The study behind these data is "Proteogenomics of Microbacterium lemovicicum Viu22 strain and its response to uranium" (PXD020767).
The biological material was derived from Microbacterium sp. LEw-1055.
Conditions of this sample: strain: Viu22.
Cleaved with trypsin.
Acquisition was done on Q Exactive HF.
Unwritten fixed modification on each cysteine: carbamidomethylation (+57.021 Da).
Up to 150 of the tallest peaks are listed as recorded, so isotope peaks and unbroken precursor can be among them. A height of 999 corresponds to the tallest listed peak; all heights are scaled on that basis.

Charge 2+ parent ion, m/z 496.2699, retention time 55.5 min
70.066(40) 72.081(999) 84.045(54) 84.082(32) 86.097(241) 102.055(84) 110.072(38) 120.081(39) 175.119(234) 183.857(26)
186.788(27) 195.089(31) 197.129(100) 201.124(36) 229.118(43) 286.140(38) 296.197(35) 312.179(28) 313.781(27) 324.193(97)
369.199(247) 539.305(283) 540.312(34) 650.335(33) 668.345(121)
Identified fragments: 72.081: imm V; 539.305: y5; 369.199: y3; 86.097: imm L/I; 175.119: y1; 668.345: y6; 197.129: a2; 324.193: b3; 102.055: imm E; 84.045: a1; 229.118: VE internal; 286.140: VEG internal; 110.072: imm H; 201.124: VE-CO internal; 296.197: a3; 540.312: y5 isotope; 650.335: y6-H2O; 195.089: GH internal; 312.179: y2
Proposed sequence: (-17.03)-QLVEGIGHR (very high)
PTMs: cyclisation to pyroglutamate on the N-terminus
Theoretical neutral mass: 990.5247 Da
Precursor error: +0.6 ppm
Explained intensity: 94%
Cleavages seen: 5 of 8
Measured neutral mass: 990.525 Da
Residues the ladder does not order: Q1-V3, G5-I6